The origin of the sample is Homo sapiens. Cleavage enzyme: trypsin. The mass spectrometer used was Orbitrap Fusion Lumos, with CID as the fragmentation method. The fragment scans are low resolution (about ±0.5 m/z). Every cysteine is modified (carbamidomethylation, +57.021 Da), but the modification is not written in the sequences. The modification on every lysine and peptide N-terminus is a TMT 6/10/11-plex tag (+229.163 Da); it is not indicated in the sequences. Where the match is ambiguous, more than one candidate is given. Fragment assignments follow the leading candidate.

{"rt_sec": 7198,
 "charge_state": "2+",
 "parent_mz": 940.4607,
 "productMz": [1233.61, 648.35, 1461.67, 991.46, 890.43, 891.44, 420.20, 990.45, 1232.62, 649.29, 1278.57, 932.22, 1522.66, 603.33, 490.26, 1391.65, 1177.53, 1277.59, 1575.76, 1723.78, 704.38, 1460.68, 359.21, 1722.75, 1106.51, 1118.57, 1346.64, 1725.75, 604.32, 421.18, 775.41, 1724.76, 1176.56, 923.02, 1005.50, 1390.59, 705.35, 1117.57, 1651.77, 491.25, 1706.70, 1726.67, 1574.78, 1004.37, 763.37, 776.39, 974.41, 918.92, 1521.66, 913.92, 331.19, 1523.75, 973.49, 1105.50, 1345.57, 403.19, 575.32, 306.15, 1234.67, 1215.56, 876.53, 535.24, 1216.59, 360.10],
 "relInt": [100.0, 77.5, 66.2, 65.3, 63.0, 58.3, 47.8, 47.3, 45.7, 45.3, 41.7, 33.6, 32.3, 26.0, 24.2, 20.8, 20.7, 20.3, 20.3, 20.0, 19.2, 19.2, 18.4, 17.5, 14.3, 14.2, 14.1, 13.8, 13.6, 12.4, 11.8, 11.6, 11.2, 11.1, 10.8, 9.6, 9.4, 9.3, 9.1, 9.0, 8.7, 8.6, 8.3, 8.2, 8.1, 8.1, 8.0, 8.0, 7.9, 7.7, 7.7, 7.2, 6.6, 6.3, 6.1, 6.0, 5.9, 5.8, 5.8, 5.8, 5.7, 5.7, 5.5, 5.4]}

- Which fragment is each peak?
  306.15: y2+ +MR | 420.20: y3+ +N | 535.24: y4+ +D | 648.35: y5+ +I | 763.37: y6+ +D | 876.53: y7+ +L | 990.45: y8+ +N | 1105.50: y9+ +D | 1176.56: y10+ +A | 1277.59: y11+ +T | 1390.59: y12+ +L | 1521.66: y13+ +M | 359.21: b1+ +E | 490.26: b2+ +M | 603.33: b3+ +L | 704.38: b4+ +T | 775.41: b5+ +A | 890.43: b6+ +D | 1004.37: b7+ +N | 1117.57: b8+ +L | 1232.62: b9+ +D | 1345.57: b10+ +I | 1460.68: b11+ +D | 1574.78: b12+ +N | 403.19: y3-NH3+ | 973.49: y8-NH3+ | 1215.56: b9-NH3+ | 331.19: a1+ | 575.32: a3+ | 360.10: b1+ iso1 | 421.18: y3+ iso1 | 491.25: b2+ iso1 | 604.32: b3+ iso1 | 705.35: b4+ iso1 | 1216.59: b9-NH3+ iso1

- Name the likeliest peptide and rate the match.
  EMLTADNLDIDNMR
ID confidence: 0.99
Lower-ranked matches: none in contention

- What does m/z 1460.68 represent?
  What appears at m/z 1460.68 is b11+, namely the first 11 residues (EMLTADNLDID), charge 1+.

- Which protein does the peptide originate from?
  Pseudouridylate synthase 7 homolog (PUS7, Q96PZ0), residues 549 to 562.

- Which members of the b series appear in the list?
  b1, b2, b3, b4, b5, b6, b7, b8, b9, b10, b11 and b12.

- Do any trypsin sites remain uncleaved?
  No.